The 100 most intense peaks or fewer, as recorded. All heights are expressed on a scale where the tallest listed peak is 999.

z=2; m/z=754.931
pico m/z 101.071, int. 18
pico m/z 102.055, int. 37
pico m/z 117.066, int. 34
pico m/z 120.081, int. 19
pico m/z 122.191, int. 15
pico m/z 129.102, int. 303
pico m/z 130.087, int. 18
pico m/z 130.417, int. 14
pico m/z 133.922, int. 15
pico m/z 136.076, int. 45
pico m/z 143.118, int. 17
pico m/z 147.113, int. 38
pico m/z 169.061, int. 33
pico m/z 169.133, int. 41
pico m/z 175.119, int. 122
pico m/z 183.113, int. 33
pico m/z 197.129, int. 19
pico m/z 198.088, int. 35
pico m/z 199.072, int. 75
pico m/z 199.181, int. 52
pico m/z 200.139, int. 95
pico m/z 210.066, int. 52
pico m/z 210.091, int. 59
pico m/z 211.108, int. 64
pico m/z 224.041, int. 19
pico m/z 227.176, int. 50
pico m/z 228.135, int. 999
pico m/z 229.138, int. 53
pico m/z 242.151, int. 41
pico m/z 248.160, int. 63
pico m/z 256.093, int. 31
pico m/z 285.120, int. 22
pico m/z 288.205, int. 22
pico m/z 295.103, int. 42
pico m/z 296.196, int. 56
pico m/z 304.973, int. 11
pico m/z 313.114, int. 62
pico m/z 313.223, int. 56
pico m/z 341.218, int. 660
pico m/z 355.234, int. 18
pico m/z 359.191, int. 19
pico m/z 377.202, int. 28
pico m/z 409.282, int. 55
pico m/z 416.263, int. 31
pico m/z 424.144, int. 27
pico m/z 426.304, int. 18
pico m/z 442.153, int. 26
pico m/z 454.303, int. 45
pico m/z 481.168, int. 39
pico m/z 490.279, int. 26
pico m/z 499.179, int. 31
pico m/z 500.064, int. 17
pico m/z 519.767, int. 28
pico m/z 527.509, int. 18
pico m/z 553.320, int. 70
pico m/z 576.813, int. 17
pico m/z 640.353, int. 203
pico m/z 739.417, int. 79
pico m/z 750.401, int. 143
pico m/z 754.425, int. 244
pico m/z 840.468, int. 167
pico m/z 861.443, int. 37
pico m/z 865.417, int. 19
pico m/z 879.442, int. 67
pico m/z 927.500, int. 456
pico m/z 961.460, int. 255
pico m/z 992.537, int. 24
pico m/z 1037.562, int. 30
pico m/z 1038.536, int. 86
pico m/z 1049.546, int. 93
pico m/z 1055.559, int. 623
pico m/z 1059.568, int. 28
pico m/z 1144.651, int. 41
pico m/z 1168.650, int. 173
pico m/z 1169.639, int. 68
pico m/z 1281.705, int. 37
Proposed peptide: LNLLQSTVSHQLR - 99%
Modifications: none; Molecular formula: C65H113N21O20; Theoretical neutral mass: 1507.8471 Da; Share of listed intensity explained: 62%; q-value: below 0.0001; Protein match: HTH-type transcriptional repressor CzrA (czrA, O31844); Protein positions: 55-67; Organism: Bacillus subtilis; Observed mass: 1507.847 Da
Annotated peaks:
m/z 175.119: y1
m/z 288.205: y2
m/z 416.263: y3
m/z 553.320: y4
m/z 640.353: y5
m/z 739.417: y6
m/z 840.468: y7
m/z 927.500: y8
m/z 1055.559: y9
m/z 1168.650: y10
m/z 228.135: b2
m/z 341.218: b3
m/z 454.303: b4
m/z 1038.536: y9-NH3
m/z 519.767: y9-NH3(2+)
m/z 211.108: b2-NH3
m/z 200.139: a2
m/z 313.223: a3
m/z 199.181: int(LL-CO)
m/z 227.176: int(LL)
m/z 242.151: int(LQ)
m/z 355.234: int(LLQ)
m/z 101.071: imm Q
m/z 229.138: b2 iso1

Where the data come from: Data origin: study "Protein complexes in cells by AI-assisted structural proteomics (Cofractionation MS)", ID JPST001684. The sample was prepared from Bacillus subtilis subsp. subtilis str. 168. Experimental condition: strain: 168. The enzyme used for digestion was trypsin. Source instrument: Q Exactive.